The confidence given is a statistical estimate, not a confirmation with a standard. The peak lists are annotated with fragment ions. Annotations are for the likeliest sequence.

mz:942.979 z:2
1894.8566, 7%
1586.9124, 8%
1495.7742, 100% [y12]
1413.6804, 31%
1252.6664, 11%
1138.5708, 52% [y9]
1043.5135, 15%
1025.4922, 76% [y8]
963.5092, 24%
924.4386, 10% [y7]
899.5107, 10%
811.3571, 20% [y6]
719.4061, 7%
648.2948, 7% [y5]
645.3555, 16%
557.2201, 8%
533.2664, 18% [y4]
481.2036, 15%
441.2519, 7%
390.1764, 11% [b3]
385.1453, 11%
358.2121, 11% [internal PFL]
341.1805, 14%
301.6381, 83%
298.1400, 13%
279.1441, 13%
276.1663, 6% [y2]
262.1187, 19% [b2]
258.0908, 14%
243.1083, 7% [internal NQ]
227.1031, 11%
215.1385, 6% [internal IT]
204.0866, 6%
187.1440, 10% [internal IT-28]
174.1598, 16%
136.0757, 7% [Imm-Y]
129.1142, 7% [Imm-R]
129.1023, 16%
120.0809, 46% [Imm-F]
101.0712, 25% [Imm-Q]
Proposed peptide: FNQPFLITIYDQETR (99%)
Formula: C87H129N21O26; Monoisotopic mass: 1883.9418 Da; Bonds covered: 9 of 14; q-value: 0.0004; Precursor neutral mass: 1883.943 Da

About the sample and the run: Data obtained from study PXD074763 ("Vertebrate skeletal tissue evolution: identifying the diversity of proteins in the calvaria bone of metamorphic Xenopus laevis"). Derived from Xenopus laevis. The proteins were cleaved with trypsin. Mass spectrometer: Q Exactive HF-X. Fragments with a clear isotope pattern were recalculated as singly charged ions.